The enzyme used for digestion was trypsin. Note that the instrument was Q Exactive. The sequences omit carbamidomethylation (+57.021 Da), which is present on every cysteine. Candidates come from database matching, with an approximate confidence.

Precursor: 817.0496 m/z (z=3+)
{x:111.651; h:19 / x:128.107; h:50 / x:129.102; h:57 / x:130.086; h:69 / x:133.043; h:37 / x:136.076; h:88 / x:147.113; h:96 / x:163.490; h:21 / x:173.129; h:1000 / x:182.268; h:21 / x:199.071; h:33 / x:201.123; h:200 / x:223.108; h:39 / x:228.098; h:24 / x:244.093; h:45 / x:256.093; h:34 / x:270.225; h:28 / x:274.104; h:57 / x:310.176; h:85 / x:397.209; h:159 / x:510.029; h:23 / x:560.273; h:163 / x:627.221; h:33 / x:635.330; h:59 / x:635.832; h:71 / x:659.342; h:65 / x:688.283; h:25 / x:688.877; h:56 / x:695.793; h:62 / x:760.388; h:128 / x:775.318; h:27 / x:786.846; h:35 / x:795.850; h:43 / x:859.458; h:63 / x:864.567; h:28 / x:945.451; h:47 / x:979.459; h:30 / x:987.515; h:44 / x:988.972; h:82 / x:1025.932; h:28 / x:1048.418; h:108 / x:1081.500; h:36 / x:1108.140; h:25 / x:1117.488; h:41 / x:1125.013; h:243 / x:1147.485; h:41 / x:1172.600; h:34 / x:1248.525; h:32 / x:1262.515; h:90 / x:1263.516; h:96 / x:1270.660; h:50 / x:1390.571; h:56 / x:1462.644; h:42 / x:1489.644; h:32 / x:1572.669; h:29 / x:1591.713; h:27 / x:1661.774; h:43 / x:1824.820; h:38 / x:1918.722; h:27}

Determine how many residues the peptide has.
Residue count: 22.

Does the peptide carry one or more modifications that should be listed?
No, there is none to report.

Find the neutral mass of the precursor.
The neutral mass is 2448.127 Da, from (m/z − 1.00728) × 3.

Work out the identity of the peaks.
mz,ion
147.113,y1
310.176,y2
397.209,y3
560.273,y4
659.342,y5
760.388,y6
859.458,y7
987.515,y8
1081.500,y19++
1125.013,y20++
201.123,b2
1248.525,b12
1462.644,b14
795.850,b15++
129.102,y1-H2O
130.086,y1-NH3
979.459,y17-H2O++
1572.669,b15-H2O
786.846,b15-H2O++
173.129,a2
244.093,internal-DQ
256.093,internal-SGE-H2O
274.104,internal-SGE
136.076,imm. Y

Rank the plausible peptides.
SISGESGERTEDVDQVTVYSYK, probability 99%

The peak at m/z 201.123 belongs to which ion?
The peak at m/z 201.123 is the ion b2, which here means the first 2 residues (SI), charge 1+.

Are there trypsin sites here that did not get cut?
No cut occurred after R9, so the count is 1.

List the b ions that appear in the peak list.
b2, b12, b14 and b15.